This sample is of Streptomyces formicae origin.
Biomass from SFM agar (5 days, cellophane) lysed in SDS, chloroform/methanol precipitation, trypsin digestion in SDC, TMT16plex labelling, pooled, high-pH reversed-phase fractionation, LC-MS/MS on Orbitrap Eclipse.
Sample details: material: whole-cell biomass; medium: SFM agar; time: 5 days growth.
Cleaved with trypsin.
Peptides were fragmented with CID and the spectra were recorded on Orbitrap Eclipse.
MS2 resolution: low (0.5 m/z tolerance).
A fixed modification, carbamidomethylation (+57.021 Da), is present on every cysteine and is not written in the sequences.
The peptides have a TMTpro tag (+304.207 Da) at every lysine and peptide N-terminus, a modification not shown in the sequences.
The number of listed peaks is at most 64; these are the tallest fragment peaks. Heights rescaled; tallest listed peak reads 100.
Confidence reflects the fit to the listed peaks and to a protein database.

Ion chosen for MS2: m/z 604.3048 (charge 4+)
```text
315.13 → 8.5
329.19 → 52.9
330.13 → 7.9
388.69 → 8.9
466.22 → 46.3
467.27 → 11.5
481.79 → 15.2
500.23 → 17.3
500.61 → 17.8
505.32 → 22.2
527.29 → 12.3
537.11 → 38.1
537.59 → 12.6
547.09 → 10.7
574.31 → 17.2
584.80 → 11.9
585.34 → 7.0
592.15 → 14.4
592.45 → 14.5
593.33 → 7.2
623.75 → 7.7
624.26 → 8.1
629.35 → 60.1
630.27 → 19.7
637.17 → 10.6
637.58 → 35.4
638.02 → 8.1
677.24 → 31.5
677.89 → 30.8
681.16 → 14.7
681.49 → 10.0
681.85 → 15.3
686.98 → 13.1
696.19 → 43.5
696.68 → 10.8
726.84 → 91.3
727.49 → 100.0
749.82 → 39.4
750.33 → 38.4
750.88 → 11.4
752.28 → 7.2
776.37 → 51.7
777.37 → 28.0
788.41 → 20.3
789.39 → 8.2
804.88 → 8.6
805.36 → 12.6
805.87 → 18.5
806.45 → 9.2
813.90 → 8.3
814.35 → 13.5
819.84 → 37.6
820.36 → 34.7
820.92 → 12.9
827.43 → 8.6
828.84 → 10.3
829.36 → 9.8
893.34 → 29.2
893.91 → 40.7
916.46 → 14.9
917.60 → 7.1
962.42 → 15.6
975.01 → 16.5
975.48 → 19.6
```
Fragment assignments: y3 (329.19), y4 (466.22), y5 (629.35), y5^2 (315.13), y6 (776.37), y6^2 (388.69), y7 (962.42), y7^2 (481.79), y10^2 (624.26), y11^2 (681.49), y12^2 (749.82), y13^2 (814.35), y16^3 (637.58), b2 (505.32), b3 (592.45), b5 (788.41), b6 (916.46), b7^2 (527.29), b8^2 (584.80), b10^2 (677.24), b11^2 (726.84), b12^2 (819.84), b13^2 (893.91), b14^2 (975.48), b15^3 (696.19), b3-18 (574.31), y4 isotope (467.27), b3 isotope (593.33), y5 isotope (630.27), y6 isotope (777.37), b5 isotope (789.39), b6 isotope (917.60)
Top candidate: AESPVQHDGQVWFYHPGR [99%]
Monoisotopic mass: 2413.1888 Da | Precursor mass error: +0.5 ppm | Explained intensity: 59% | Cleavages seen: 12 of 17 | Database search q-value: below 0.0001 | From protein: Secreted protein (KY5_1819c, A0A291Q5S1) | Species: Streptomyces formicae | Neutral mass: 2413.190 Da | Order not fixed by the main ion series: A1-E2, P4-V5, G9-Q10, P16-R18